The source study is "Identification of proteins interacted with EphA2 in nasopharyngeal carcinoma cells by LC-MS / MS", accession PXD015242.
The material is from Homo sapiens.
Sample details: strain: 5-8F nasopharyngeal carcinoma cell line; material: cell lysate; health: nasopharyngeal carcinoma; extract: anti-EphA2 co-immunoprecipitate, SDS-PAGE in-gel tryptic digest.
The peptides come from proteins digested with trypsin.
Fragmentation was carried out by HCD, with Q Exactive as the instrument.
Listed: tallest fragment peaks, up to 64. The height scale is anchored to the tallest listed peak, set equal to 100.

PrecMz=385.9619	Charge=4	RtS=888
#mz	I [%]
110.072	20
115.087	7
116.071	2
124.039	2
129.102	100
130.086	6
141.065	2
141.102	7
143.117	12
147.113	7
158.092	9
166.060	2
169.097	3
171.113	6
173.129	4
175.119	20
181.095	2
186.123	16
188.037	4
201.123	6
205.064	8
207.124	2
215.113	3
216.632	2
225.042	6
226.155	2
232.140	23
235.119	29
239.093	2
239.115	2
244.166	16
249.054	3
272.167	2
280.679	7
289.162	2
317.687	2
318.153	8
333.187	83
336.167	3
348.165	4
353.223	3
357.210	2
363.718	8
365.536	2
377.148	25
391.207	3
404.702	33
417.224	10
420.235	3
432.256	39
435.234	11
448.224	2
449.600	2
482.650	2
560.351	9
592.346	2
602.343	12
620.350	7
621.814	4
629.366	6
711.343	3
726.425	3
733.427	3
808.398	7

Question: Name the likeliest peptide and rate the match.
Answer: {"IGKPHTVPC[+47.9847]KVTGR": 0.90}

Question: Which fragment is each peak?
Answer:
m/z 110.072: H immonium
m/z 141.102: b3-H2O(2+)
m/z 143.117: a2
m/z 158.092: y1-NH3
m/z 171.113: b2
m/z 173.129: int. TV-CO
m/z 175.119: y1
m/z 186.123: int. GK
m/z 201.123: int. TV
m/z 207.124: int. PH-CO
m/z 215.113: y2-NH3
m/z 216.632: y4(2+)
m/z 226.155: int. KP
m/z 232.140: y2
m/z 235.119: int. PH
m/z 239.115: int. HT
m/z 249.054: int. PC[+47.9847]
m/z 272.167: y5-NH3(2+)
m/z 280.679: y5(2+)
m/z 317.687: b6(2+)
m/z 318.153: int. PHT-H2O
m/z 333.187: y3
m/z 336.167: int. PHT
m/z 377.148: int. PC[+47.9847]K
m/z 404.702: y7(2+)
m/z 420.235: int. GKPH
m/z 432.256: y4
m/z 435.234: int. PHTV
m/z 560.351: y5
m/z 621.814: y11(2+)
m/z 711.343: y6
m/z 733.427: b7
m/z 808.398: y7

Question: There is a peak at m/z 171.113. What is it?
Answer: At m/z 171.113: b2, corresponding to the first 2 residues (IG), charge 1+.